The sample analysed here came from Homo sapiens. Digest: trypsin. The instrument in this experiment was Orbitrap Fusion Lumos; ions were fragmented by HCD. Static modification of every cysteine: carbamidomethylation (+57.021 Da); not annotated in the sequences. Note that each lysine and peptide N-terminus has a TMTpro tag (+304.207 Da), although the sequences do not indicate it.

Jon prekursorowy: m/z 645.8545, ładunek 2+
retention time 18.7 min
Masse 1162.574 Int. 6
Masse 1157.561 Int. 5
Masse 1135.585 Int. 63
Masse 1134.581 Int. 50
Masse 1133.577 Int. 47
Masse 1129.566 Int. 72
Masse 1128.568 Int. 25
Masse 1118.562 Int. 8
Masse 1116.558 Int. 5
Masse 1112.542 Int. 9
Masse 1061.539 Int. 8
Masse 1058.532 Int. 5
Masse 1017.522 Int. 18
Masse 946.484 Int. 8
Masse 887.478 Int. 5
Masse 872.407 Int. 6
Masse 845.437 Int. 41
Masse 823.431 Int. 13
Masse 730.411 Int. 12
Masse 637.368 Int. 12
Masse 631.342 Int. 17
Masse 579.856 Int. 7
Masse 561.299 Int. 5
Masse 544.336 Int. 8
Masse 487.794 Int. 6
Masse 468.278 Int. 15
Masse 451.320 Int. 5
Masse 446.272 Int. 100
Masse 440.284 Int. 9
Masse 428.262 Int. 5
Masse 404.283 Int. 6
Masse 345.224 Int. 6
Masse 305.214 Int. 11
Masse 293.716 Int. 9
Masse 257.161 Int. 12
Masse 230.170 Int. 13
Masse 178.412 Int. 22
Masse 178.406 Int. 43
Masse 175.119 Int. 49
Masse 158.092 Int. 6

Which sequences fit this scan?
{"YYVDTAVR": "99%"}

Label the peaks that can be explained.
175.119 is y1, 345.224 is y3, 446.272 is y4, 561.299 is y5, 823.431 is y7, 468.278 is b1, 631.342 is b2, 730.411 is b3, 845.437 is b4, 946.484 is b5, 1017.522 is b6, 158.092 is y1-NH3, 257.161 is y2-NH3, 428.262 is y4-H2O, 440.284 is a1, 305.214 is whole tag

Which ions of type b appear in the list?
b1, b2, b3, b4, b5 and b6.

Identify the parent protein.
Small ribosomal subunit protein uS3 (RPS3, P23396), residues 166 to 173.

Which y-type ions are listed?
y1, y3, y4, y5 and y7.

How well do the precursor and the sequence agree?
The calculated m/z equals 645.8543; accordingly, the error equals +0.3 ppm.